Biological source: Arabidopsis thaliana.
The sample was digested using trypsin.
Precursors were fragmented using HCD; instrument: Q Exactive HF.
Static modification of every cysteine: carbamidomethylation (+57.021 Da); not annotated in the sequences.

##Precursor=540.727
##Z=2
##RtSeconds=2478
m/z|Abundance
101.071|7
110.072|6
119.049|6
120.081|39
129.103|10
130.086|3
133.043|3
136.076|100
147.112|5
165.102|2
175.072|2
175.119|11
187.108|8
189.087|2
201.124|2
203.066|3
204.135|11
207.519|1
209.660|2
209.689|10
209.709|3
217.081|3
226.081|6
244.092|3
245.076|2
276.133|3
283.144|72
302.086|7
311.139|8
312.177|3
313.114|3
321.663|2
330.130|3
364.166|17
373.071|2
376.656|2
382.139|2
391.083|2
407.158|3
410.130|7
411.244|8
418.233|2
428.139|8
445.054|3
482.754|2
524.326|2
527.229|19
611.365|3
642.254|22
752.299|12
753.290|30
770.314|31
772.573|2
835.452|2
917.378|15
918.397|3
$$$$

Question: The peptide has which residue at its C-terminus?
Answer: Lysine, written K.

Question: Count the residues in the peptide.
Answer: Residues: 8.

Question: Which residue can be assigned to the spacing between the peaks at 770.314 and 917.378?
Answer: The gap comes to 147.064. The residue that fits is phenylalanine (F), residue mass 147.068.

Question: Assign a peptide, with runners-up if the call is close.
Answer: {"YFQDYCGK": "99%"}

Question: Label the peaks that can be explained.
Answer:
* 101.071 = imm. Q
* 120.081 = imm. F
* 129.103 = y1-H2O+
* 130.086 = y1-NH3+
* 133.043 = imm. C(cam)
* 136.076 = imm. Y
* 147.112 = y1+
* 187.108 = y2-NH3+
* 204.135 = y2+
* 244.092 = internal QD
* 276.133 = internal FQ
* 283.144 = a2+
* 311.139 = b2+
* 313.114 = y5-NH3++
* 364.166 = y3+
* 376.656 = y6-H2O++
* 407.158 = internal QDY
* 527.229 = y4+
* 642.254 = y5+
* 752.299 = y6-H2O+
* 753.290 = y6-NH3+
* 770.314 = y6+
* 917.378 = y7+

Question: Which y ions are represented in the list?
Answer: y1, y2, y3, y4, y5, y6 and y7.